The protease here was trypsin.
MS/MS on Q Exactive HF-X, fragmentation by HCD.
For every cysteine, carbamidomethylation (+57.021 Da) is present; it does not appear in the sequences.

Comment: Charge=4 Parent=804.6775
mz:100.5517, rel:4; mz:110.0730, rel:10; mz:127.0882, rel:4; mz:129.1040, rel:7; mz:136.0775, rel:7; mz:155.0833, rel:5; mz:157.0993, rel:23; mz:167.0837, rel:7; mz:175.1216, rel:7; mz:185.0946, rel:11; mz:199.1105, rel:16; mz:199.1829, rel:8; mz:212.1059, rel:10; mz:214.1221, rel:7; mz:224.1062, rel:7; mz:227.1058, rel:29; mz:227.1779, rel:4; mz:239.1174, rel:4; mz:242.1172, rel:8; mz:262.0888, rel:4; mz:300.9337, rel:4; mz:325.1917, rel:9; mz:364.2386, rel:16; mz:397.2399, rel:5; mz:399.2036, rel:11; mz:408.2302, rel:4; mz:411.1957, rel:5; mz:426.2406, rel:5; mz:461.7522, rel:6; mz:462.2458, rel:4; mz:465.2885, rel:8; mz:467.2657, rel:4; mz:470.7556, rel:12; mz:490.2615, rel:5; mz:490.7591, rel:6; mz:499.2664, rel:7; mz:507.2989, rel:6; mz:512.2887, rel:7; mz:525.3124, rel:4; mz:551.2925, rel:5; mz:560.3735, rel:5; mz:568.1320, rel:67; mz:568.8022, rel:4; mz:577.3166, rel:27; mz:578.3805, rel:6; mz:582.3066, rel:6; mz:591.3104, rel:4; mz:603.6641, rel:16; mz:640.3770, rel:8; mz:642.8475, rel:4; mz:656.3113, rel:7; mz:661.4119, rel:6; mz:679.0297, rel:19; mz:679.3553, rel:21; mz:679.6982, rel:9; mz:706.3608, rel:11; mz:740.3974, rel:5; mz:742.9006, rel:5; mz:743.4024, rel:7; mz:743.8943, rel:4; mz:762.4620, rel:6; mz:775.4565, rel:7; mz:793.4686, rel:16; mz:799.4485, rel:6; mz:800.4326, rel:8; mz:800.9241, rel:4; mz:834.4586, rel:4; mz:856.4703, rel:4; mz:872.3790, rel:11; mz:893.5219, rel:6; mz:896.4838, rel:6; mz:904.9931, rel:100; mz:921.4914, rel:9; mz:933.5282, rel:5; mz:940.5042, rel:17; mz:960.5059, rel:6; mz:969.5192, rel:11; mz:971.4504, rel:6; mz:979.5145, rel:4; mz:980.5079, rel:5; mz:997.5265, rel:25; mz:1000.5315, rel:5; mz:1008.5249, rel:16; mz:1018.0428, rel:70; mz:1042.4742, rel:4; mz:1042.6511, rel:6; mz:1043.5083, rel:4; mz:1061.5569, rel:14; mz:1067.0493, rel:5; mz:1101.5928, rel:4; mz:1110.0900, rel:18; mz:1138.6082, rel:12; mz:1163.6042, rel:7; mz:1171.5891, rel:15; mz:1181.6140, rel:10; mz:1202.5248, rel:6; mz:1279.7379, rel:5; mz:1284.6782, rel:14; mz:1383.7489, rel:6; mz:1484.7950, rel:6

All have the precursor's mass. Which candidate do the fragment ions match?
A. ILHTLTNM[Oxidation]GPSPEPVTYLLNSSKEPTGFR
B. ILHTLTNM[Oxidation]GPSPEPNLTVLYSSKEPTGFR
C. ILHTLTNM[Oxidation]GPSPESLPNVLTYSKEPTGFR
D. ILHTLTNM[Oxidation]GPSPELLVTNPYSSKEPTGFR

Select B (ILHTLTNM[Oxidation]GPSPEPNLTVLYSSKEPTGFR).

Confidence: 99%
Matched peaks: [(175.1216, "y1"), (577.3166, "y5"), (706.3608, "y6"), (834.4586, "y7"), (921.4914, "y8"), (1008.5249, "y9"), (1171.5891, "y10"), (1284.6782, "y11"), (642.8475, "y11++"), (1383.7489, "y12"), (1484.7950, "y13"), (742.9006, "y13++"), (799.4485, "y14++"), (856.4703, "y15++"), (904.9931, "y16++"), (603.6641, "y16+++"), (969.5192, "y17++"), (1018.0428, "y18++"), (679.0297, "y18+++"), (1061.5569, "y19++"), (1110.0900, "y20++"), (740.3974, "y20+++"), (227.1779, "b2"), (364.2386, "b3"), (465.2885, "b4"), (793.4686, "b7"), (397.2399, "b7++"), (940.5042, "b8"), (470.7556, "b8++"), (997.5265, "b9"), (499.2664, "b9++"), (1181.6140, "b11"), (591.3104, "b11++"), (896.4838, "y16-NH3++"), (960.5059, "y17-H2O++"), (661.4119, "b6-H2O"), (775.4565, "b7-H2O"), (461.7522, "b8-H2O++"), (933.5282, "b9-CH4SO"), (979.5145, "b9-H2O"), (980.5079, "b9-NH3"), (490.2615, "b9-H2O++"), (490.7591, "b9-NH3++"), (1163.6042, "b11-H2O"), (582.3066, "b11-H2O++"), (199.1829, "a2"), (127.0882, "internal-GP-CO"), (155.0833, "internal-GP"), (157.0993, "internal-PS-CO"), (167.0837, "internal-PS-H2O"), (185.0946, "internal-PS"), (199.1105, "internal-PT"), (212.1059, "internal-PN"), (224.1062, "internal-GPS-H2O"), (227.1058, "internal-PE"), (239.1174, "internal-HT"), (242.1172, "internal-GPS"), (262.0888, "internal-NM[Oxidation]"), (325.1917, "internal-PNL"), (411.1957, "internal-PSPE"), (426.2406, "internal-PNLT"), (525.3124, "internal-PNLTV"), (551.2925, "internal-PEPNL"), (110.0730, "imm(H)"), (136.0775, "imm(Y)"), (743.4024, "y13++ iso1")]